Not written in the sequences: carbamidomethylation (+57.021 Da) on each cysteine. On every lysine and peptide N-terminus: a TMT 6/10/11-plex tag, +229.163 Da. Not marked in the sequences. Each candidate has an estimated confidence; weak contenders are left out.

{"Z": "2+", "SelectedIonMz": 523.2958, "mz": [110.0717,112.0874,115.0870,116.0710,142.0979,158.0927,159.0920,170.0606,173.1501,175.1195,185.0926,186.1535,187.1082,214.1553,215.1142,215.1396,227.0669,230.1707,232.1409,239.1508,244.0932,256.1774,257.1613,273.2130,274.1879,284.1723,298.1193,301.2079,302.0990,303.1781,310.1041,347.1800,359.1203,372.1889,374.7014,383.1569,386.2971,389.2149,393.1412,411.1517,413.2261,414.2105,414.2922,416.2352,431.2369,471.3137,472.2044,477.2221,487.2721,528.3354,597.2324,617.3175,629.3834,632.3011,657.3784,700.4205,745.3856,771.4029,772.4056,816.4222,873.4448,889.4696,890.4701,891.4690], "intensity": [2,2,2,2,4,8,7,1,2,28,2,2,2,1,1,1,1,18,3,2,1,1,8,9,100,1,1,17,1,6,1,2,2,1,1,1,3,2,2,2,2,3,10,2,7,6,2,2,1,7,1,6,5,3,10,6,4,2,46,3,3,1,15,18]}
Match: ALNEN[Deamidated]VR [very high]
Mass error: +0.4 ppm
Matched intensity: 68%
Fragment matches: imm(R-NH3) at 112.0874, y1-NH3 at 158.0927, y1 at 175.1195, whole tag at 230.1707, internal-NE at 244.0932, y2-H2O at 256.1774, y2-NH3 at 257.1613, a1 at 273.2130, y2 at 274.1879, b1 at 301.2079, internal-NEN[Deamidated] at 359.1203, y3-NH3 at 372.1889, a2 at 386.2971, y3 at 389.2149, b2 at 414.2922, internal-LNEN[Deamidated] at 472.2044, b3 at 528.3354, a4 at 629.3834, y5 at 632.3011, b4 at 657.3784, y6 at 745.3856, b5 at 772.4056

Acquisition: organism=Mus musculus. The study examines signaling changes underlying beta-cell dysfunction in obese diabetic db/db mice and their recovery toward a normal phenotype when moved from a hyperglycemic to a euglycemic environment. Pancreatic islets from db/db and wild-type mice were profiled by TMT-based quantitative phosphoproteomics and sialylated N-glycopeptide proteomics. Conditions of this sample: strain: C57BL/6J; material: pancreatic islets.